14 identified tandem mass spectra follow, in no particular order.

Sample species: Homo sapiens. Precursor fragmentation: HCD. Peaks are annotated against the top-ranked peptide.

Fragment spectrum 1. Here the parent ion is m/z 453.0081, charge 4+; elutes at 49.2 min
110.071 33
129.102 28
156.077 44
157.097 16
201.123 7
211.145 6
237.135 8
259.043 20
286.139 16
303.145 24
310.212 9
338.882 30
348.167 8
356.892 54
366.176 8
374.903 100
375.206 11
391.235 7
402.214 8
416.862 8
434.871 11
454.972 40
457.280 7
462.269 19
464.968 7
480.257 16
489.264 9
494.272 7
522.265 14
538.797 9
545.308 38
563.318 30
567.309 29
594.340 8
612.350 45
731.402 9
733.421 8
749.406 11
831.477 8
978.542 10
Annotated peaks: 110.071 is Imm-H; 129.102 is int. GV-CO; 156.077 is y1; 157.097 is int. GV; 211.145 is int. PL; 237.135 is int. VH; 286.139 is int. GVE; 303.145 is y2; 310.212 is int. PLV; 348.167 is int. EVH-H2O; 366.176 is int. EVH; 375.206 is y6++; 391.235 is b3; 402.214 is y3; 457.280 is int. PLVF; 462.269 is b4; 480.257 is y8-H2O++; 489.264 is y8++; 538.797 is y9++; 545.308 is b5-H2O; 563.318 is b5; 567.309 is y10++; 612.350 is y5; 733.421 is b7; 749.406 is y6
Ranked matches:
- KYVATLGVEVHPLVFH: 99%
Modifications: none
Backbone bonds with an ion: 11 of 15
From protein: GTP-binding nuclear protein Ran (RAN, P62826)
Order not fixed by the main ion series: K1-V3, E9-V10, P12-L13

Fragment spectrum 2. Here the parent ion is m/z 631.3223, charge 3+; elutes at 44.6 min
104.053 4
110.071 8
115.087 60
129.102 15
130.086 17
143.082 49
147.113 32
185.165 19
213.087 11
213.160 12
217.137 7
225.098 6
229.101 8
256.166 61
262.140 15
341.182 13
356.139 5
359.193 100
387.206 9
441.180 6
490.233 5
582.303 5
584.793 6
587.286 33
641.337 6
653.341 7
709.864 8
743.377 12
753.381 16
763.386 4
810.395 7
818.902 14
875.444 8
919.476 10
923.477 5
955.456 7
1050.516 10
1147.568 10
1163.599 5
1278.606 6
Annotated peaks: 104.053 is Imm-M; 110.071 is Imm-H; 115.087 is a1; 129.102 is y1-H2O; 130.086 is y1-NH3; 143.082 is b1; 147.113 is y1; 213.087 is int. PD; 225.098 is int. SH; 229.101 is int. PM; 256.166 is b2; 262.140 is y2; 341.182 is y3-H2O; 356.139 is int. MSH; 359.193 is y3; 387.206 is b3; 441.180 is int. PMPD; 490.233 is y4; 584.793 is y11++; 587.286 is y5; 641.337 is y12++; 653.341 is b12++; 709.864 is y13++; 743.377 is y7; 753.381 is y14++; 763.386 is b7-H2O; 810.395 is y15-NH3++; 818.902 is y15++; 875.444 is y16++; 955.456 is y9
Ranked matches:
- (carb)-VLMSHLGRPDGVPMPDK: 99%
Modifications: carbamylation on the N-terminus
Backbone bonds with an ion: 13 of 16
Order not fixed by the main ion series: G7-R8, P9-D10, G11-V12

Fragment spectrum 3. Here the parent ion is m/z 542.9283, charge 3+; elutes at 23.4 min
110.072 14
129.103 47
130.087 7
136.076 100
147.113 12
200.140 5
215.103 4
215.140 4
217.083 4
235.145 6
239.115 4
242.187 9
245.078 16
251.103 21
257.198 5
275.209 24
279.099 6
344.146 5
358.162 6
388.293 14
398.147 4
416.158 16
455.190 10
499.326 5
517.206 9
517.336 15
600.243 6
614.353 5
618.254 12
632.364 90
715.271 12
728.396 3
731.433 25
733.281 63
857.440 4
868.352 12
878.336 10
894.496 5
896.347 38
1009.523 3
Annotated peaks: 110.072 is Imm-H; 129.103 is y1-H2O; 130.087 is y1-NH3; 136.076 is Imm-Y; 147.113 is y1; 215.103 is int. VD; 217.083 is int. TD; 239.115 is int. HT; 242.187 is int. IK; 245.078 is int. DE; 251.103 is a2; 257.198 is y2-H2O; 275.209 is y2; 279.099 is b2; 344.146 is int. VDE; 358.162 is int. DEI; 388.293 is y3; 398.147 is b3-H2O; 416.158 is b3; 455.190 is int. HTTD; 499.326 is y4-H2O; 517.206 is b4; 517.336 is y4; 600.243 is b5-H2O; 614.353 is y5-H2O; 618.254 is b5; 632.364 is y5; 715.271 is b6-H2O; 731.433 is y6; 733.281 is b6; 868.352 is a7; 878.336 is b7-H2O; 894.496 is y7; 896.347 is b7; 1009.523 is y8
Ranked matches:
- DYHTTDYVDEIKK: 99%
Modifications: none
Backbone bonds with an ion: 11 of 12
From protein: Synaptic vesicle membrane protein VAT-1 homolog (VAT1, Q99536)
Order not fixed by the main ion series: D1-Y2

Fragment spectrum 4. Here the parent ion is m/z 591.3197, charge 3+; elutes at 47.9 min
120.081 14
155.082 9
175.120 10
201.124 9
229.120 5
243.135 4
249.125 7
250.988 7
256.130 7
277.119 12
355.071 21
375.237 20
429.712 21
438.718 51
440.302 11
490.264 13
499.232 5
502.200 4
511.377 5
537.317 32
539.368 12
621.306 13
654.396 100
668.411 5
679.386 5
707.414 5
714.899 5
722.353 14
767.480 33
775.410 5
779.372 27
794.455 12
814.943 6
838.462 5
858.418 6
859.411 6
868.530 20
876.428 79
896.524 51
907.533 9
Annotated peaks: 155.082 is int. PG; 175.120 is y1; 201.124 is int. SI; 229.120 is int. DL; 243.135 is int. LE; 256.130 is int. PGT; 375.237 is y3; 429.712 is y8-H2O++; 438.718 is y8++; 440.302 is b4; 490.264 is y4; 502.200 is int. PGTMD; 511.377 is a5; 539.368 is b5; 621.306 is y5; 654.396 is b6; 722.353 is y6; 767.480 is b7; 779.372 is y7; 858.418 is y8-H2O; 868.530 is a8; 876.428 is y8; 896.524 is b8
Ranked matches:
- RAVLVDLEPGTMDSIR: 99%
Modifications: none
Backbone bonds with an ion: 11 of 15
From protein: Tubulin beta-1 chain (TUBB1, Q9H4B7)
Order not fixed by the main ion series: R1-L4, S14-I15

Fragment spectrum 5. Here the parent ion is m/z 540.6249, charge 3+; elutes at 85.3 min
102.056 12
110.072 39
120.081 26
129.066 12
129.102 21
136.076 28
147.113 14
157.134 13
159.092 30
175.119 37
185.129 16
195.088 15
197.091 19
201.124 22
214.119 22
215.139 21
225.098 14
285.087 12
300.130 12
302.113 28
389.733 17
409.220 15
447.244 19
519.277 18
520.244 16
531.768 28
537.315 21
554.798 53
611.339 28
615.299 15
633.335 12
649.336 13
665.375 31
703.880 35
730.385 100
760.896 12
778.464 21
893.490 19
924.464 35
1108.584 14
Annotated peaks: 110.072 is Imm-H; 129.066 is int. GA; 157.134 is int. AI-CO; 175.119 is y1; 185.129 is int. AI; 195.088 is int. GH; 197.091 is b2-NH3; 214.119 is b2; 300.130 is int. NGGA; 519.277 is y11++; 520.244 is y6; 554.798 is y12++; 611.339 is y13++; 633.335 is y7; 703.880 is y16++; 730.385 is y8; 760.896 is y17++; 924.464 is y10; 1108.584 is y12
Ranked matches:
- VNGGAIALGHPLGGSGSR: 99%
Modifications: none
Backbone bonds with an ion: 10 of 17
From protein: 3-ketoacyl-CoA thiolase, mitochondrial (ACAA2, P42765)
Order not fixed by the main ion series: G3-A5, G9-H10, G13-S17

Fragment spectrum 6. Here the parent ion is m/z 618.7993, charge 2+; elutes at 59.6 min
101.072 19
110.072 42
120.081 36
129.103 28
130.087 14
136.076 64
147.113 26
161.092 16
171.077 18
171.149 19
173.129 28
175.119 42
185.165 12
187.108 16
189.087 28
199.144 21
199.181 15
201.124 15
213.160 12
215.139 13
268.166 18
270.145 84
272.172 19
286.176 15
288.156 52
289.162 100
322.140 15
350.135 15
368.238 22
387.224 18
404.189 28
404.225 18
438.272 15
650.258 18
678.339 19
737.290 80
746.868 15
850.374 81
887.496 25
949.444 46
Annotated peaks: 161.092 is a2; 171.077 is b2-H2O; 171.149 is int. VV-CO; 173.129 is int. LS-CO; 175.119 is y1; 185.165 is int. VL-CO; 187.108 is int. SV; 189.087 is b2; 199.144 is int. VV; 201.124 is int. LS; 213.160 is int. VL; 268.166 is int. SVV-H2O; 270.145 is b3-H2O; 286.176 is int. SVV; 288.156 is b3; 289.162 is y2; 387.224 is b4; 404.189 is y3; 650.258 is y5; 737.290 is y6; 850.374 is y7; 949.444 is y8
Ranked matches:
- TSVVLSMDN(deam)NR: 90%
- TSVVLSMDNN(deam)R: 10%
Modifications: deamidation on N9
Backbone bonds with an ion: 8 of 10
Order not fixed by the main ion series: T1-S2, M7-D8

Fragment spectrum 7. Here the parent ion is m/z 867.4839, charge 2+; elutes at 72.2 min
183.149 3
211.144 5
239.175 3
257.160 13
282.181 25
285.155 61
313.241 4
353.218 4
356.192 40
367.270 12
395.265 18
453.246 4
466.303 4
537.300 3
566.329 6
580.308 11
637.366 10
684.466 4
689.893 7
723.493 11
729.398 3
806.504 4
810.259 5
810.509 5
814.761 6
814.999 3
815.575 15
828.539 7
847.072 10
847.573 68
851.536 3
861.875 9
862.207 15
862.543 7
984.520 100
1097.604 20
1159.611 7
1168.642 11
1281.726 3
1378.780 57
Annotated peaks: 183.149 is int. PL-CO; 211.144 is int. PL; 257.160 is a3; 282.181 is int. LAP; 285.155 is b3; 353.218 is int. ALAP; 356.192 is b4; 395.265 is int. LAPL; 453.246 is b5; 566.329 is b6; 637.366 is b7; 689.893 is y16++; 729.398 is y9; 984.520 is y12; 1097.604 is y13; 1168.642 is y14; 1281.726 is y15; 1378.780 is y16
Ranked matches:
- (carb)-GALAPLAIPSAAAAAAAAGR: 90%
Modifications: carbamylation on the N-terminus
Backbone bonds with an ion: 7 of 19
From protein: Polypyrimidine tract-binding protein 1 (PTBP1, P26599)
Order not fixed by the main ion series: G1-L3, P9-A11, A12-R20

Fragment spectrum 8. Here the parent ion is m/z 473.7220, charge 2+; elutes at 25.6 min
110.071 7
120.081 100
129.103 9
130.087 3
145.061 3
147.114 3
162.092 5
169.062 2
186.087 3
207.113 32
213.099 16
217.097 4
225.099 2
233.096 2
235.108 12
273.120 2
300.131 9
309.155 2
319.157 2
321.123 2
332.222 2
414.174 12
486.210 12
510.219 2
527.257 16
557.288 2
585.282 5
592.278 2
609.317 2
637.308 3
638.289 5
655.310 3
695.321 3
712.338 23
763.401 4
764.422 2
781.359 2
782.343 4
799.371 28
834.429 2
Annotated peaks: 110.071 is Imm-H; 120.081 is Imm-F; 145.061 is int. SG; 186.087 is int. GQ; 207.113 is a2; 213.099 is y2; 217.097 is b2-H2O; 225.099 is int. SH; 235.108 is b2; 273.120 is int. SGQ; 300.131 is y3; 319.157 is y6-H2O++; 414.174 is y4; 527.257 is y5; 637.308 is y6-H2O; 638.289 is y6-NH3; 712.338 is y7; 781.359 is y8-H2O; 782.343 is y8-NH3; 799.371 is y8
Ranked matches:
- FSGQLNSHG: 99%
Modifications: none
Backbone bonds with an ion: 6 of 8
From protein: Alpha-2-macroglobulin (A2M, P01023)
Order not fixed by the main ion series: G3-Q4, H8-G9

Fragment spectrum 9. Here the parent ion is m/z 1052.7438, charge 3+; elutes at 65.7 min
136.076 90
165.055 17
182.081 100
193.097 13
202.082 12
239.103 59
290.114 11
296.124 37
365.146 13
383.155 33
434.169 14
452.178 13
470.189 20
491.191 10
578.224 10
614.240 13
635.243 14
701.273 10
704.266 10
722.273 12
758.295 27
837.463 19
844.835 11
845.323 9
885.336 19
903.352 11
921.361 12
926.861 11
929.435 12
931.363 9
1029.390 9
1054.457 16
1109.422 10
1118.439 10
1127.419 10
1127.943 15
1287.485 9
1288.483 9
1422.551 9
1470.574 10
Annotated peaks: 136.076 is Imm-Y; 182.081 is y1; 202.082 is int. GSG; 239.103 is y2; 290.114 is b3-H2O; 296.124 is y3; 365.146 is b4; 383.155 is y4; 434.169 is b5-H2O; 452.178 is b5; 470.189 is y5; 491.191 is b6-H2O; 614.240 is y7; 635.243 is b8-H2O; 701.273 is y8; 722.273 is b9-H2O; 758.295 is y9; 844.835 is y21++; 885.336 is b10-H2O; 903.352 is b10; 921.361 is y10; 1029.390 is b12-H2O; 1109.422 is b28-H2O++; 1118.439 is b28++; 1287.485 is b16-H2O; 1288.483 is b16-H2O isotope
Ranked matches:
- GSYGSGGSSYGSGGGSYGSGGGGGGHGSYGSGSSSGGY: 90%
Modifications: none
Backbone bonds with an ion: 13 of 37
From protein: Keratin, type II cytoskeletal 1 (KRT1, P04264)
Order not fixed by the main ion series: G1-G4, G6-Y10, G11-Y17, G18-S28, G32-S33

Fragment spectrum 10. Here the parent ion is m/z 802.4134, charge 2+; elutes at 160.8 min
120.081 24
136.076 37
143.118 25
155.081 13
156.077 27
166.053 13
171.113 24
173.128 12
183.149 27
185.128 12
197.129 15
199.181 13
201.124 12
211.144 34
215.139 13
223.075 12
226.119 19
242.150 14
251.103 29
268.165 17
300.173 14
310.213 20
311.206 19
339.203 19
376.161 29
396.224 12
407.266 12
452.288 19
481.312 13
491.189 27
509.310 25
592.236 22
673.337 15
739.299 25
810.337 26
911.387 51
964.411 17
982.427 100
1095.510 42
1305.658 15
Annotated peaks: 120.081 is Imm-F; 136.076 is Imm-Y; 143.118 is a2; 155.081 is int. GP; 156.077 is y1; 171.113 is b2; 183.149 is int. PL-CO; 185.128 is int. IA; 211.144 is int. PL; 226.119 is int. AGP; 242.150 is b3; 268.165 is int. GPL; 339.203 is int. IAGP; 376.161 is y3; 396.224 is b5; 481.312 is a6; 491.189 is y4; 509.310 is b6; 592.236 is y5; 739.299 is y6; 810.337 is y7; 911.387 is y8; 964.411 is y9-H2O; 982.427 is y9; 1095.510 is y10; 1305.658 is y12
Ranked matches:
- GIAGPLIATAFTN(deam)GYH: 99%
Modifications: deamidation on N13
Backbone bonds with an ion: 13 of 15
From protein: RNA-binding protein Musashi homolog 2 (MSI2, Q96DH6)
Order not fixed by the main ion series: G1-I2, G14-Y15

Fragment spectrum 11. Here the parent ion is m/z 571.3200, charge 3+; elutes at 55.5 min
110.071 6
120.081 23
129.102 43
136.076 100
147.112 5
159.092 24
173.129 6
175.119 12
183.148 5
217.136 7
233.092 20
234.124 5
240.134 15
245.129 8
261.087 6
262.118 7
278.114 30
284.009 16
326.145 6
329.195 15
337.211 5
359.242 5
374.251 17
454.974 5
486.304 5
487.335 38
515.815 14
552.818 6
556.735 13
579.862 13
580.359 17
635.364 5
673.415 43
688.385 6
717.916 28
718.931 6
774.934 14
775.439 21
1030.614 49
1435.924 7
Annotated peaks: 120.081 is Imm-F; 129.102 is y1-H2O; 136.076 is Imm-Y; 147.112 is y1; 159.092 is Imm-W; 217.136 is int. PF-CO; 234.124 is int. NF-CO; 245.129 is int. PF; 261.087 is b2-NH3; 262.118 is int. NF; 278.114 is b2; 337.211 is y5++; 374.251 is y3; 486.304 is int. KPFL; 487.335 is y4; 515.815 is y8++; 579.862 is y9++; 580.359 is y9++ isotope; 673.415 is y5; 717.916 is y11++; 774.934 is y12++; 775.439 is y12++ isotope; 1030.614 is y8
Ranked matches:
- YNFEKPFLWLARK: 90%
Modifications: none
Backbone bonds with an ion: 8 of 12
From protein: GTP-binding nuclear protein Ran (RAN, P62826)
Order not fixed by the main ion series: F3-E4, P6-L8, A11-R12

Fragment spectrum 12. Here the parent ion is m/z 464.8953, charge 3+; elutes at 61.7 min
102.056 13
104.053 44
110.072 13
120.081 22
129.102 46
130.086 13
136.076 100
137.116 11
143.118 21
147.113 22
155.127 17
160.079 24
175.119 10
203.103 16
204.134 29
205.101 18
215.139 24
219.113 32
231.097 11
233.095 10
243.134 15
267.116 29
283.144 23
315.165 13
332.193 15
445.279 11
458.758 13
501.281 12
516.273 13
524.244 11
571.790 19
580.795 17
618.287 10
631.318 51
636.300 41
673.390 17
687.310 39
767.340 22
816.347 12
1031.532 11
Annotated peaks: 102.056 is Imm-E; 104.053 is Imm-M; 129.102 is y1-H2O; 130.086 is y1-NH3; 147.113 is y1; 204.134 is y2; 205.101 is a2; 233.095 is b2; 315.165 is y3-NH3; 332.193 is y3; 445.279 is y4; 458.758 is y8++; 516.273 is y9++; 571.790 is y10-H2O++; 580.795 is y10++; 631.318 is y11++; 673.390 is y6; 1031.532 is y9
Ranked matches:
- MTEDN(deam)KDLIQGK: 99%
Modifications: deamidation on N5
Backbone bonds with an ion: 9 of 11
From protein: Protein disulfide-isomerase A3 (PDIA3, P30101)
Order not fixed by the main ion series: N5-K6, D7-L8

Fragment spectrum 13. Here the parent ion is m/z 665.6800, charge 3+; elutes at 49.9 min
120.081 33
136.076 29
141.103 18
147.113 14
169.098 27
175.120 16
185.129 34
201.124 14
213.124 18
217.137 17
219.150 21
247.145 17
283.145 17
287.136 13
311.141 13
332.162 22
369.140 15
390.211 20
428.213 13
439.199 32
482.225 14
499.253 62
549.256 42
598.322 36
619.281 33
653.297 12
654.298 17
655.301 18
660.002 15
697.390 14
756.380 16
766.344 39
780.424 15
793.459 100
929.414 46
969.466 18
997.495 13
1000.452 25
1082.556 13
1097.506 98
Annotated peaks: 120.081 is Imm-F; 136.076 is Imm-Y; 175.120 is y1; 332.162 is int. PAY; 390.211 is y3; 549.256 is y9++; 619.281 is y5; 660.002 is precursor-NH3+++; 766.344 is y6; 929.414 is y7; 1000.452 is y8; 1097.506 is y9
Ranked matches:
- TAKNAVITVPAYFNDSQR: 90%
Modifications: none
Backbone bonds with an ion: 7 of 17
From protein: Stress-70 protein, mitochondrial (HSPA9, P38646)
Order not fixed by the main ion series: T1-V9, N14-D15, S16-Q17

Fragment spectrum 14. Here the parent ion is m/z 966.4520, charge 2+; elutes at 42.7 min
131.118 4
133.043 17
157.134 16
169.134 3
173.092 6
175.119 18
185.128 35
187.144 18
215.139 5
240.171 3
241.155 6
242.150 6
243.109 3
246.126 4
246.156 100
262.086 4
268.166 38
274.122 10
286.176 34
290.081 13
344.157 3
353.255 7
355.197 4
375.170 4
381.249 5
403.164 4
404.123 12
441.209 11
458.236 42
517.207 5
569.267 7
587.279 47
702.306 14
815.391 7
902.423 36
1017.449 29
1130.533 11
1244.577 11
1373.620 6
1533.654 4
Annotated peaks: 133.043 is Imm-C(cam); 157.134 is a2; 173.092 is int. AT; 175.119 is y1; 185.128 is b2; 187.144 is int. TL-CO; 215.139 is int. TL; 246.126 is int. LC(cam)-CO; 246.156 is y2; 262.086 is int. C(cam)E-CO; 268.166 is b3-H2O; 274.122 is int. LC(cam); 286.176 is b3; 290.081 is int. C(cam)E; 344.157 is y3-NH3; 375.170 is int. TLC(cam); 381.249 is b4-H2O; 403.164 is int. LC(cam)E; 404.123 is int. C(cam)EN; 441.209 is y4-NH3; 458.236 is y4; 517.207 is int. LC(cam)EN; 569.267 is y5-H2O; 587.279 is y5; 702.306 is y6; 815.391 is y7; 902.423 is y8; 1017.449 is y9; 1130.533 is y10; 1244.577 is y11; 1373.620 is y12; 1533.654 is y13
Ranked matches:
- IATLC(cam)ENLDSLDEPDAR: 99%
Modifications: carbamidomethylation on C5
Backbone bonds with an ion: 14 of 16
From protein: AP-2 complex subunit beta (AP2B1, P63010)
Order not fixed by the main ion series: I1-A2, P14-D15